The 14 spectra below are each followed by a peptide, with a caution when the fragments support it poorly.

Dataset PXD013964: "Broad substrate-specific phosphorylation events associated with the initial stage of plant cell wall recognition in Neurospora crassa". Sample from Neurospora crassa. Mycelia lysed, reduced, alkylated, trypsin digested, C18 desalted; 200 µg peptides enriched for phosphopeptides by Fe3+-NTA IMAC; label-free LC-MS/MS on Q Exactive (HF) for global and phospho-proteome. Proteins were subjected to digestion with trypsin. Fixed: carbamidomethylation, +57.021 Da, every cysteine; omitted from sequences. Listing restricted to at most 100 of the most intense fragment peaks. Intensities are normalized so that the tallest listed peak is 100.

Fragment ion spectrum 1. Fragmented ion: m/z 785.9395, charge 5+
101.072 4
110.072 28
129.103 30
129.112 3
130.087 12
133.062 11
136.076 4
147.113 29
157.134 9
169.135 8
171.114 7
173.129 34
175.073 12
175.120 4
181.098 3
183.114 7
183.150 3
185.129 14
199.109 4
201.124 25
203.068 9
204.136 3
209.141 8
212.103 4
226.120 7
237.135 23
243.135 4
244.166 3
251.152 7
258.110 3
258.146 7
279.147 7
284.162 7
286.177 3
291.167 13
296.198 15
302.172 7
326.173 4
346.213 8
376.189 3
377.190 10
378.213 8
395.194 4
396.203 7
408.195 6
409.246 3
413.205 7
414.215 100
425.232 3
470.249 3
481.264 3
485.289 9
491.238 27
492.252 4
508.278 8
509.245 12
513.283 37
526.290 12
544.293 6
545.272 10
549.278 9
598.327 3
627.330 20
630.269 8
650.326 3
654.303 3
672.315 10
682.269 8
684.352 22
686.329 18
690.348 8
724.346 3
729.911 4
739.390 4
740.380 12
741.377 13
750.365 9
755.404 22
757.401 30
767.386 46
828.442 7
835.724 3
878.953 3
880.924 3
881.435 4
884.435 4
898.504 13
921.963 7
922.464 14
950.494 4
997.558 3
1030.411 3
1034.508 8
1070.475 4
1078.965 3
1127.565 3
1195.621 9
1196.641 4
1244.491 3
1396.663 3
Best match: no reliable match

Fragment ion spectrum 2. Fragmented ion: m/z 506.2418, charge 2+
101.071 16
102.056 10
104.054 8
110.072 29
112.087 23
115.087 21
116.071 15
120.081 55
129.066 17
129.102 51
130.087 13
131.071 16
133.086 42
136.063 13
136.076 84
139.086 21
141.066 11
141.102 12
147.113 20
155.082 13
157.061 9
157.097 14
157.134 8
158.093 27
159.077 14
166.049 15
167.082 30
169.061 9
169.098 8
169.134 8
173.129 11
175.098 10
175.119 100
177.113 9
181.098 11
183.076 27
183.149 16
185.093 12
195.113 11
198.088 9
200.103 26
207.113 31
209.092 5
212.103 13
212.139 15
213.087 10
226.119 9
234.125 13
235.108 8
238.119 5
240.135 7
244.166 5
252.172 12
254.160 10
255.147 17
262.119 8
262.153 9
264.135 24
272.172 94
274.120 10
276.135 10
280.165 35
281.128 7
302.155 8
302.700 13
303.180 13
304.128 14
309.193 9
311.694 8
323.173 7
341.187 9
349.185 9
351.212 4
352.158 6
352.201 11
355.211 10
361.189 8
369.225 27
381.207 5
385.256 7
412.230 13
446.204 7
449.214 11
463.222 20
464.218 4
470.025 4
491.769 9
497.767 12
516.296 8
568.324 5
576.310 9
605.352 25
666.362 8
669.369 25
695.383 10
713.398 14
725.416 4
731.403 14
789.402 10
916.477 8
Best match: no reliable match

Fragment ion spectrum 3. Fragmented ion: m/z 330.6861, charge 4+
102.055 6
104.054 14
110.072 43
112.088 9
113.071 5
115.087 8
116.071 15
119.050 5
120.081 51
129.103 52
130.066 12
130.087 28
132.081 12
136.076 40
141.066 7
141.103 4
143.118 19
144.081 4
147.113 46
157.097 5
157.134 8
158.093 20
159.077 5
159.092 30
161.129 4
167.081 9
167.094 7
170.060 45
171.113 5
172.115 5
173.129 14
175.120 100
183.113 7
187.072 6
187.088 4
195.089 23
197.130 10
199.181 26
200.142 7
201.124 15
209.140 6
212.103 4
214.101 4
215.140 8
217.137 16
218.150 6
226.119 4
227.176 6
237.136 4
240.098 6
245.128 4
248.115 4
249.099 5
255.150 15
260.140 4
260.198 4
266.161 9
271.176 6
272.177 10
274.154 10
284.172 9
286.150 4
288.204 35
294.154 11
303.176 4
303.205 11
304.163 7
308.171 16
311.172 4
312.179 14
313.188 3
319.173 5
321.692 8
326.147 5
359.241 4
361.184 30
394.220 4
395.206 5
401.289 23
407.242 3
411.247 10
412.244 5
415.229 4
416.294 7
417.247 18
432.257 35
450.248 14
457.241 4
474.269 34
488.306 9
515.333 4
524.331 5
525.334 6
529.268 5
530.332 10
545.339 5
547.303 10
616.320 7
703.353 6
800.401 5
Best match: ILGHVPSGFQHK, probability 0.98
Formula: C61H94N18O15
Marked peaks: 129.103 y1-H2O, 120.081 imm. F, 147.113 y1, 110.072 imm. H, 130.087 y1-NH3, 199.181 a2, 284.172 y2, 266.161 y2-H2O, 616.320 y5, 227.176 b2, 703.353 y6, 395.206 y3-NH3, 800.401 y7, 394.220 y3-H2O

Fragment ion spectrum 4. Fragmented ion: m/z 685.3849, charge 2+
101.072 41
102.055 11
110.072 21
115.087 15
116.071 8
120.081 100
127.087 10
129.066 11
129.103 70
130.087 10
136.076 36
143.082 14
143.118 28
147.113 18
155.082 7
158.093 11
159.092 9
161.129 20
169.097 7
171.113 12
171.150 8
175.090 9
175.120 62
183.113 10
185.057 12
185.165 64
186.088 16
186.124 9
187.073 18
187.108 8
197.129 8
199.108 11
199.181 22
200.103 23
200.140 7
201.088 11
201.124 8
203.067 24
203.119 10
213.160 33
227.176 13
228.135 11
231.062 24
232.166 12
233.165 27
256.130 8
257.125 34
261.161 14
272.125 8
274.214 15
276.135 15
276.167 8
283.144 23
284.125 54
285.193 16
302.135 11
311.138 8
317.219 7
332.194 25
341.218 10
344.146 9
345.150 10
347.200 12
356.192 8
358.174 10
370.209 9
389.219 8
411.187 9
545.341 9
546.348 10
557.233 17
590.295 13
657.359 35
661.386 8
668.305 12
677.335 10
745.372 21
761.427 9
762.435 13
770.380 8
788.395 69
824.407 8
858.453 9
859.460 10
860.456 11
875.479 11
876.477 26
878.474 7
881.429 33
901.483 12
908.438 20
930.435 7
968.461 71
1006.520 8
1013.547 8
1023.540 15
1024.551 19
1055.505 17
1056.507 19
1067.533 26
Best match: unknown

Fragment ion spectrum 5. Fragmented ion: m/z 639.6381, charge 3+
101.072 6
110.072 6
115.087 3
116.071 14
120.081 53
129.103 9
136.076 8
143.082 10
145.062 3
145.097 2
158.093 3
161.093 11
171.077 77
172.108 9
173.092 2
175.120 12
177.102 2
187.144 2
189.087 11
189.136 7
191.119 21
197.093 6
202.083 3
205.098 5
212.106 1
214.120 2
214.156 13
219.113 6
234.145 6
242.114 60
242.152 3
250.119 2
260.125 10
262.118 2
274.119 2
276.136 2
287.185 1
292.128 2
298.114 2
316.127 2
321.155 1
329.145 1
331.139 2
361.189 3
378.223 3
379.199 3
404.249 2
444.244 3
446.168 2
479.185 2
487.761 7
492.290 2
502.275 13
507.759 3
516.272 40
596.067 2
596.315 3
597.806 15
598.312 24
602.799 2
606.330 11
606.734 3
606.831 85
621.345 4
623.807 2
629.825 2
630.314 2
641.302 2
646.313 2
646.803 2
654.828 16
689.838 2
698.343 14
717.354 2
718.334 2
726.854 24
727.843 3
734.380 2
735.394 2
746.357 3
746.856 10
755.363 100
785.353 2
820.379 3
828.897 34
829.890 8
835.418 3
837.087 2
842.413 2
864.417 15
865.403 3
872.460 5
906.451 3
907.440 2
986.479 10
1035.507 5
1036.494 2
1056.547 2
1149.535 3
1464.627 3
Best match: none found

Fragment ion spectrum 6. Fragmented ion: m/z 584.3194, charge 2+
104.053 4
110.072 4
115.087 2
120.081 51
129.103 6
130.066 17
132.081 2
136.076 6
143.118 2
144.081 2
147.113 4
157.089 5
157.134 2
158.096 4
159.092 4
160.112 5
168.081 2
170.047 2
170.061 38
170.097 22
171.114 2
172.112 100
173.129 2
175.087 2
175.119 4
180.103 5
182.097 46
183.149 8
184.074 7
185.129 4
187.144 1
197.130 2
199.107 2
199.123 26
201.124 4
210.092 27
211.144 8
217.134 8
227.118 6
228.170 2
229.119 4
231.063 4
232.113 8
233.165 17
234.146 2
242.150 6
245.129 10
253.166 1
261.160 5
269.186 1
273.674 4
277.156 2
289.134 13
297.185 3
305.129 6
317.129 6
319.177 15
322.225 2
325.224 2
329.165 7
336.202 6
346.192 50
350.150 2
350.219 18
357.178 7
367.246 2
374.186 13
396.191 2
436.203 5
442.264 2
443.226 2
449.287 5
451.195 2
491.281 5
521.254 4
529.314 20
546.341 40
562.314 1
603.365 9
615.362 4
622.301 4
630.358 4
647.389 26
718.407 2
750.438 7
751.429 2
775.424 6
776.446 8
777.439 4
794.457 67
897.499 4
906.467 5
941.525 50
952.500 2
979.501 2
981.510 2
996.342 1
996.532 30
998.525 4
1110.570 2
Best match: no peptide assigned

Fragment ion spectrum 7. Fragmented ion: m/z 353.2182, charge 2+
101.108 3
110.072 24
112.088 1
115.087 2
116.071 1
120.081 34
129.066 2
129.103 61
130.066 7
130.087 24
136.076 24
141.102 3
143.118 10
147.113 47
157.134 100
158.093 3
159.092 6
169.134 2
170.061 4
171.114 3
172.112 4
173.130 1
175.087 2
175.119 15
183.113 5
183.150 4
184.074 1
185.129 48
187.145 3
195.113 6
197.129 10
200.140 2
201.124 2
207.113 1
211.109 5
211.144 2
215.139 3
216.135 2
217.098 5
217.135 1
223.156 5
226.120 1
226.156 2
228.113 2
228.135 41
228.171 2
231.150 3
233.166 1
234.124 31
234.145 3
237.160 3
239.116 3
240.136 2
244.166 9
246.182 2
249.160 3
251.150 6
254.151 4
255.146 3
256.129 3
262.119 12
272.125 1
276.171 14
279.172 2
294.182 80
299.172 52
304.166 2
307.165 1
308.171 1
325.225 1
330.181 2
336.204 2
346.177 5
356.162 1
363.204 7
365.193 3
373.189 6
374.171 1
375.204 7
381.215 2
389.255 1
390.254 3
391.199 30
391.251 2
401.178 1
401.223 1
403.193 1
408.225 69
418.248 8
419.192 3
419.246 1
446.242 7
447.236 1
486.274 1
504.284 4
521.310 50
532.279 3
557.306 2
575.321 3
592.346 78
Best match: unassigned

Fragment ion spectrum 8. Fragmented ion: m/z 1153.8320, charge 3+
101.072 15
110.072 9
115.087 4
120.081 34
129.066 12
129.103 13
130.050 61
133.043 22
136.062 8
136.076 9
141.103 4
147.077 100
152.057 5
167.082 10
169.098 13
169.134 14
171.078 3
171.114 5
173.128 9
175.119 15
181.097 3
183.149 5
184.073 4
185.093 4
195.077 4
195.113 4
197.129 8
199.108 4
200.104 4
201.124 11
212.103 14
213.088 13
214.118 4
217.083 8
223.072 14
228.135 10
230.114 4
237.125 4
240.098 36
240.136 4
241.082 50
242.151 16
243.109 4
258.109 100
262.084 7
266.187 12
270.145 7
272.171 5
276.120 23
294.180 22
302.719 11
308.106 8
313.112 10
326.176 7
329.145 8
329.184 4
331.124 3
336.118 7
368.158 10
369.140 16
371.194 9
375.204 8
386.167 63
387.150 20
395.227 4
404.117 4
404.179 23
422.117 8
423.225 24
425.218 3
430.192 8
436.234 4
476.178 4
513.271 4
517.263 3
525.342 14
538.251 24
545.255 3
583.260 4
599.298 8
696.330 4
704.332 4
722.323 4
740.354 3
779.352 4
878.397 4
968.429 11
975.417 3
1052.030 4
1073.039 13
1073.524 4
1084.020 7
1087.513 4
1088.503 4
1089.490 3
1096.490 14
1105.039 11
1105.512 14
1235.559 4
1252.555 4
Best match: VNDTYGDLNLFCTCPPVEDTTGGNQSSIQEQ, probability 0.90
Formula: C143H219N39O57S2
Marked peaks: 258.109 y2-H2O, 147.077 y1, 386.167 y3-H2O, 130.050 y1-NH3, 120.081 imm. F, 538.251 internal-PPVED, 423.225 internal-PPVE, 404.179 y3, 276.120 y2, 133.043 imm. C(cam), 294.180 internal-PPV, 387.150 y3-NH3, 242.151 internal-IQ, 101.072 imm. Q, 1105.512 b10, 169.134 internal-PV-CO, 129.066 y1-H2O, 201.124 internal-SI, 228.135 internal-LN, 371.194 internal-IQE, 173.128 internal-SI-CO, 136.076 imm. Y, 375.204 internal-NLF, 217.083 internal-DT, 197.129 internal-PV, 329.145 b3, 430.192 b4, 308.106 internal-FC, 422.117 internal-CTC, 262.084 internal-CT, 336.118 internal-YGD, 214.118 b2, 1088.503 b10-NH3, 243.109 internal-NQ, 195.113 internal-PP, 1087.513 b10-H2O, 878.397 b8, 329.184 internal-SIQ, 1235.559 b11-NH3, 331.124 internal-NDT, 517.263 y4, 975.417 b9-NH3

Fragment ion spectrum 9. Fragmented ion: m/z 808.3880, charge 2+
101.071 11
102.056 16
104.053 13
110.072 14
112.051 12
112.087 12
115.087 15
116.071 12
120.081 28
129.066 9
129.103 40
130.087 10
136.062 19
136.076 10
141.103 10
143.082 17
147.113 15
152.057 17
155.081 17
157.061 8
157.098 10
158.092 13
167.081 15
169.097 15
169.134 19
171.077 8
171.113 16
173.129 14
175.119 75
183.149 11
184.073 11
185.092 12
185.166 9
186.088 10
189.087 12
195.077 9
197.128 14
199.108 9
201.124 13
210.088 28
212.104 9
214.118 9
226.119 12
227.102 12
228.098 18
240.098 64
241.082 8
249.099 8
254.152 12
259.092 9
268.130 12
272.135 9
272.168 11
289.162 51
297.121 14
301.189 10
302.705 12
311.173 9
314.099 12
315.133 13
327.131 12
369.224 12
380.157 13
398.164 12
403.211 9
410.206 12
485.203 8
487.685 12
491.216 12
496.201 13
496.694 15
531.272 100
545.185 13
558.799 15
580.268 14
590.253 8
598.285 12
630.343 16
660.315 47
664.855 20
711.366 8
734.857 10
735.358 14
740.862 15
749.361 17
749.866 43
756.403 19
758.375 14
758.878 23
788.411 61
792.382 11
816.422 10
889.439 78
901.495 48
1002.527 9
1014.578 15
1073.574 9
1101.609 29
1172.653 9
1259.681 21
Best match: not identified

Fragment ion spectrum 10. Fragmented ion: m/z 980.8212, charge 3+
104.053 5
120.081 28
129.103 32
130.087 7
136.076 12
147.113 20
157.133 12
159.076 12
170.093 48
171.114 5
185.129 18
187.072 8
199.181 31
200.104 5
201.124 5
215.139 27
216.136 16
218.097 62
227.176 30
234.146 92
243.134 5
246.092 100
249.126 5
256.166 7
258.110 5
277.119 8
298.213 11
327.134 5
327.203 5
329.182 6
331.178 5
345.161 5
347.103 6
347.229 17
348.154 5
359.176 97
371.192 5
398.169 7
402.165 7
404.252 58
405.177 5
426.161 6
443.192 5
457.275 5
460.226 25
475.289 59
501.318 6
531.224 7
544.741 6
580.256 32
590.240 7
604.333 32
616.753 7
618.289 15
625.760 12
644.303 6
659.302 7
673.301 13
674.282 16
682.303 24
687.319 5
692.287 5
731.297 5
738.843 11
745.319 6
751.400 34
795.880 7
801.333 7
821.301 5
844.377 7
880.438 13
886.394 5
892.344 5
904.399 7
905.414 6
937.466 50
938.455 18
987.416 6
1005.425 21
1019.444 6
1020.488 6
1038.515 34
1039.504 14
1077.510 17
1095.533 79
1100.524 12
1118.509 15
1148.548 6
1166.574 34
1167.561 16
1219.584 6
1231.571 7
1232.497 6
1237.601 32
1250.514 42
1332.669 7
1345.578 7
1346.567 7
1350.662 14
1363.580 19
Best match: unassigned

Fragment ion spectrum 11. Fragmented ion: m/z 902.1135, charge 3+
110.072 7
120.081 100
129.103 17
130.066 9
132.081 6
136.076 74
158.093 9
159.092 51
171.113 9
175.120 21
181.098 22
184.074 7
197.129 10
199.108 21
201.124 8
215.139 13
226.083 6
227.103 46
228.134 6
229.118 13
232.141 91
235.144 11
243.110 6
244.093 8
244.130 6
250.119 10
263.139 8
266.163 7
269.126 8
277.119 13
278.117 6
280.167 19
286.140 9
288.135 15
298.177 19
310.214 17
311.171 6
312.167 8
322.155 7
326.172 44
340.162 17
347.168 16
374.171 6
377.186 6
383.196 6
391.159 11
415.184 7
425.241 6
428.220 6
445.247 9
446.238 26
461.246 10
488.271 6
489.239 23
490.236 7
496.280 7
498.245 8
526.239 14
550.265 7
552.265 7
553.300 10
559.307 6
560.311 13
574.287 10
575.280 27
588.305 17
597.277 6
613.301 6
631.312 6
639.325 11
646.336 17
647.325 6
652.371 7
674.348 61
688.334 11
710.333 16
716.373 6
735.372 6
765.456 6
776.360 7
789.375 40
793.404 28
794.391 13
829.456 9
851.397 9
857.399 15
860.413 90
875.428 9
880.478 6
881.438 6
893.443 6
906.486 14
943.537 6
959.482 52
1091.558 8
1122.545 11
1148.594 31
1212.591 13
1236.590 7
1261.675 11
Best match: no peptide assigned

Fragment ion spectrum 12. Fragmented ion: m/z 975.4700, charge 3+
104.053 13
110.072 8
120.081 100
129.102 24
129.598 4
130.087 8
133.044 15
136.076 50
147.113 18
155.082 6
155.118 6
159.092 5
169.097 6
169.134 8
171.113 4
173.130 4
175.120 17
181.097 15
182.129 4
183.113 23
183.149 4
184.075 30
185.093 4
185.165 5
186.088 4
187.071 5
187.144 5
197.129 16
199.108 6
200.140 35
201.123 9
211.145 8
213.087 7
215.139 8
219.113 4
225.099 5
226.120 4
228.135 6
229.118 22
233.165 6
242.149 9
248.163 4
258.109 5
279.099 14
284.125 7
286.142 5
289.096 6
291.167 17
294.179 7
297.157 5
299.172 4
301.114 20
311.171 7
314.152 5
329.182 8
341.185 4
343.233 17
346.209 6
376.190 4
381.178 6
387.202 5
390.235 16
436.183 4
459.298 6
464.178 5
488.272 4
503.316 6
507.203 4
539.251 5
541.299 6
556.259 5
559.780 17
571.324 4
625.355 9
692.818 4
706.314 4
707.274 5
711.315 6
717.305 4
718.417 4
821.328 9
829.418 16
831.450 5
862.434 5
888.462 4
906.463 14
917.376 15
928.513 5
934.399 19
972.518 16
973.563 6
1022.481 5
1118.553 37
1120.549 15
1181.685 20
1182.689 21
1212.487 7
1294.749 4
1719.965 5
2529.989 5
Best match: unassigned

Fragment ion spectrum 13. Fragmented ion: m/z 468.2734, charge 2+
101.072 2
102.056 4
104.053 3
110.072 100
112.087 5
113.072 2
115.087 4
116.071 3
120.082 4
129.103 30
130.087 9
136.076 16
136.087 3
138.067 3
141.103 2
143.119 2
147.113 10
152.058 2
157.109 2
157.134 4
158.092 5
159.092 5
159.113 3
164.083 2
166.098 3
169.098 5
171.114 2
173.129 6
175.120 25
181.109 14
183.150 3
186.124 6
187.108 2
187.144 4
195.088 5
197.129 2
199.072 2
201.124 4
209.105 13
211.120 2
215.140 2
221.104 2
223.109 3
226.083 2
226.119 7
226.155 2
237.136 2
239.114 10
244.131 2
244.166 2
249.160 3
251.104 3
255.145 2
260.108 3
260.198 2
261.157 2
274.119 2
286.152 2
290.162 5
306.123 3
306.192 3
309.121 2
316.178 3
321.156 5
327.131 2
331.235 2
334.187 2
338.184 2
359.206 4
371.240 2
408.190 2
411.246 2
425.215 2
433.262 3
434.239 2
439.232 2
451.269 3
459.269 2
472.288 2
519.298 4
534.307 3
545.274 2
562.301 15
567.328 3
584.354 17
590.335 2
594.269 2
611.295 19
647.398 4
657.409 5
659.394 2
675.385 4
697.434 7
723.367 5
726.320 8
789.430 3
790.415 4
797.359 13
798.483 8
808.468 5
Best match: HTIPALQR, probability 0.75
Marked peaks: 110.072 imm. H, 175.120 y1, 584.354 y5, 239.114 b2, 798.483 y7, 697.434 y6, 158.092 y1-NH3, 112.087 imm. R-NH3, 567.328 y5-NH3, 157.109 y1-H2O, 459.269 prec-H2O 2+, 101.072 imm. Q, 286.152 y2-NH3, 334.187 b3-H2O, 211.120 a2, 221.104 b2-H2O

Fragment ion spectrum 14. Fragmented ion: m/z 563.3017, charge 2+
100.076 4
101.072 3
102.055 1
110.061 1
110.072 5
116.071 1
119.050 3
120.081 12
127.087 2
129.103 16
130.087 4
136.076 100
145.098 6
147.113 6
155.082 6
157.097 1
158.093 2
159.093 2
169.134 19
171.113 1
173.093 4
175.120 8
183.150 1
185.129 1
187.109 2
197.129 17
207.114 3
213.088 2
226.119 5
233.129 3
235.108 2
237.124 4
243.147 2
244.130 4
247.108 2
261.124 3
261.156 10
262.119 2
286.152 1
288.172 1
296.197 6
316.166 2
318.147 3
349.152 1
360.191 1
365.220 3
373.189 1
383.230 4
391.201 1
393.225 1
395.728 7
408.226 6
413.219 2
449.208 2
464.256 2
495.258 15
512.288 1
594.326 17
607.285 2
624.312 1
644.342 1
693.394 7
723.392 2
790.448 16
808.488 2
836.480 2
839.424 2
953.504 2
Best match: no confident match